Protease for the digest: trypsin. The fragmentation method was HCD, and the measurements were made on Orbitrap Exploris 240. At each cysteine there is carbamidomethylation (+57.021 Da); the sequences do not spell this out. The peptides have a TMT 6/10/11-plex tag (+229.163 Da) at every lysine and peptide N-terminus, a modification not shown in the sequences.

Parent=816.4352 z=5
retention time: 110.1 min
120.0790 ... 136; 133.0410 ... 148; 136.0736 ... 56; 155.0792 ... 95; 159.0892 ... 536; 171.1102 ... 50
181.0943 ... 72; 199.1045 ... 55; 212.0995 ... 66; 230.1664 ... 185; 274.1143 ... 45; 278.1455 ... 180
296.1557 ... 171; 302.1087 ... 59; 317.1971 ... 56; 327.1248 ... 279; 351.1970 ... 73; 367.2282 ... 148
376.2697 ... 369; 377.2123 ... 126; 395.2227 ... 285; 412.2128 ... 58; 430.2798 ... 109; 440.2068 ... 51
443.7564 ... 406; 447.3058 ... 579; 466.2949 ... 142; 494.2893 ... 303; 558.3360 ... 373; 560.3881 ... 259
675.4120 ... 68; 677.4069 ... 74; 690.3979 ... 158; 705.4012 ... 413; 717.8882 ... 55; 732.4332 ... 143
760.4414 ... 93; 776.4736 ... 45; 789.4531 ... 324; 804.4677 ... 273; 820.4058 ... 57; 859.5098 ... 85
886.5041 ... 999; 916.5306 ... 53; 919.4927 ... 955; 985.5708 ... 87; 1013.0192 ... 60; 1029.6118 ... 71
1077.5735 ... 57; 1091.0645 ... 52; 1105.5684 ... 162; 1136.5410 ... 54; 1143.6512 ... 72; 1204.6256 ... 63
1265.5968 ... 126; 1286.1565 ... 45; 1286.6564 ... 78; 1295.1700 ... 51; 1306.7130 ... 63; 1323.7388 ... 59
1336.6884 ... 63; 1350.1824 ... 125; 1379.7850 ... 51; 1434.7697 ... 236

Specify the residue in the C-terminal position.
K, lysine.

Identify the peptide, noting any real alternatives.
SIQFVDWCPTGFKVGINYQPPTVVPGGDLAK, probability 99%

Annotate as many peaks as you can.
120.0790 imm(F), 133.0410 imm(C(cam)), 136.0736 imm(Y), 155.0792 int PG, 159.0892 imm(W), 171.1102 int GI, 181.0943 int PT-H2O, 199.1045 int PT, 212.0995 int PGG, 230.1664 whole tag, 274.1143 int DW-CO, 278.1455 int PPT-H2O, 296.1557 int PPT, 302.1087 int DW, 317.1971 b1, 327.1248 int PGGD, 376.2697 y1, 395.2227 int PPTV, 430.2798 b2, 440.2068 int PGGDL, 443.7564 y7^2+, 447.3058 y2, 494.2893 int PPTVV, 558.3360 b3, 560.3881 y3, 675.4120 y4, 677.4069 a4, 690.3979 y12^2+, 705.4012 b4, 732.4332 y5, 760.4414 int PTGFK, 776.4736 a5, 789.4531 y6, 804.4677 b5, 859.5098 int PTGFKV, 886.5041 y7, 919.4927 b6, 985.5708 y8, 1013.0192 b13^2+, 1077.5735 a7, 1091.0645 b15^2+, 1105.5684 b7, 1204.6256 b17^2+, 1265.5968 b8, 1286.1565 b18^2+, 1286.6564 b18^2+ 13C, 1350.1824 b19^2+, 1379.7850 y12